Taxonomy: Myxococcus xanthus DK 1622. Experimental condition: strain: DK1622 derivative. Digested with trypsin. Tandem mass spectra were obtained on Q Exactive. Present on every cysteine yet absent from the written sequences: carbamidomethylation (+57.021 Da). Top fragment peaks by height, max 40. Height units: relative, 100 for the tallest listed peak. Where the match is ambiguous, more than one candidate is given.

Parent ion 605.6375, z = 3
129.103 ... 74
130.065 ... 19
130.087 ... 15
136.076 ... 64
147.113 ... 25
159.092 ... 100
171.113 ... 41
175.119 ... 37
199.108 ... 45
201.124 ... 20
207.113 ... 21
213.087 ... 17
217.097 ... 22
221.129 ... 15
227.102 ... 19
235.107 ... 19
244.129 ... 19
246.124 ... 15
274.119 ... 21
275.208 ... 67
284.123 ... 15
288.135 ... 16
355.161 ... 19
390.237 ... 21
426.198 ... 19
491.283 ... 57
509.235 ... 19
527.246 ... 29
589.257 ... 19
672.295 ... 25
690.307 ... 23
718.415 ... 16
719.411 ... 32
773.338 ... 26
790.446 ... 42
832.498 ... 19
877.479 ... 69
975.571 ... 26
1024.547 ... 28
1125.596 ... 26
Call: TPEGAAYTFSWLTDKK
Probability: 0.99
PTMs: none; Matched intensity: 77%; Bond coverage: 10 of 15; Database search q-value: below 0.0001; Source protein: PrkA protein (prkA, Q1D060); Taxon: Myxococcus xanthus; Neutral mass: 1813.891 Da; Order not shown by the fragments: T1-P2, E3-A6, W11-L12
Matched peaks: 129.10 y1-H2O+; 130.09 y1-NH3+; 136.08 imm. Y; 147.11 y1+; 159.09 imm. W; 171.11 a2+; 199.11 b2+; 207.11 internal AY-CO; 227.10 internal PE; 235.11 internal AY; 244.13 internal DK; 246.12 internal SW-CO; 274.12 internal SW; 275.21 y2+; 284.12 internal PEG; 355.16 internal PEGA; 390.24 y3+; 426.20 internal PEGAA; 491.28 y4+; 509.24 b6-H2O+; 527.25 b6+; 672.30 b7-H2O+; 690.31 b7+; 790.45 y6+; 877.48 y7+; 1024.55 y8+; 1125.60 y9+